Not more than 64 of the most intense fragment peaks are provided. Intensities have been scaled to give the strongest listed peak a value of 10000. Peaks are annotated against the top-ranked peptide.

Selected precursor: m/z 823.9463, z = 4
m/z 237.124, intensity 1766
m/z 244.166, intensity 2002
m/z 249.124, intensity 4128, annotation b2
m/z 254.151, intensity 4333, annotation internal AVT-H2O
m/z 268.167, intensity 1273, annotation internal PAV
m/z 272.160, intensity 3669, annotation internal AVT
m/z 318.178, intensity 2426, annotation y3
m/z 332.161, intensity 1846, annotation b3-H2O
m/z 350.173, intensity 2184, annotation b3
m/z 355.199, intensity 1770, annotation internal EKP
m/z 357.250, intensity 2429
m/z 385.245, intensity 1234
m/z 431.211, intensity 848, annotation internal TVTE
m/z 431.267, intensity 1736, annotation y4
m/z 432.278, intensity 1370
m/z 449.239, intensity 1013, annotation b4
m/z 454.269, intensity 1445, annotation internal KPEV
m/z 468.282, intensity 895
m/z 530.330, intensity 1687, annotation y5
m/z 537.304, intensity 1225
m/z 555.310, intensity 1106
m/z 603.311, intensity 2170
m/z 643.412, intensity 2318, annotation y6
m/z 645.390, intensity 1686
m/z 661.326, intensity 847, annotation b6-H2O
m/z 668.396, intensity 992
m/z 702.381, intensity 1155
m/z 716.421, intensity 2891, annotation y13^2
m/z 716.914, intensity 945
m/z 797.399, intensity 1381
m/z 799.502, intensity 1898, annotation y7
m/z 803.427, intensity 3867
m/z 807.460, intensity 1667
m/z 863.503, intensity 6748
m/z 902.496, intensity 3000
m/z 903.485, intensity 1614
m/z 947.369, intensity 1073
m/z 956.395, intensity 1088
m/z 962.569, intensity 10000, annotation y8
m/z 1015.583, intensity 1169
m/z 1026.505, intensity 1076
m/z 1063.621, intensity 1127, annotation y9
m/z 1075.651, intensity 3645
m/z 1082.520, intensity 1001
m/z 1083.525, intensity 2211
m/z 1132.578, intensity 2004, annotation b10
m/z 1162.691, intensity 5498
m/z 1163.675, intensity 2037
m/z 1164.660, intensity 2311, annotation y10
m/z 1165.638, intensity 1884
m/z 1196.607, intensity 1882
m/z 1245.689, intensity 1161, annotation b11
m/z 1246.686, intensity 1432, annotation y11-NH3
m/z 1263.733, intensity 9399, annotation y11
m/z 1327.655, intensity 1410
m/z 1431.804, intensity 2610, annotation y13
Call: TFTVTEKPEVIDASELTPAVTTYK[Formyl]LVINGK
Estimated probability: 90%
Chemical formula: C149H242N34O49 | Theoretical neutral mass: 3291.7490 Da | Mass error: +2.2 ppm | Share of listed intensity explained: 52% | Bond coverage: 15 of 29 | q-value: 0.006 | Observed mass: 3291.756 Da | Stretches of unproven order: T1-F2, T5-V10, D12-T17, P18-A19, N28-K30

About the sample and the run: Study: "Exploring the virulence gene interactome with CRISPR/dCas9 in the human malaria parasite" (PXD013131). Biological source: Plasmodium falciparum 3D7. The study identifies proteins associated with var virulence gene regulatory elements in Plasmodium falciparum by targeting a tagged, catalytically inactive Cas9 to var promoters or introns, cross-linking, and immunoprecipitating chromatin for label-free proteomics. A non-targeted dCas9 strain served as background control, with replicate immunoprecipitations per strain. Conditions of this sample: strain: 3D7. Enzyme: trypsin. Acquisition details: instrument Q Exactive HF-X, fragmentation HCD.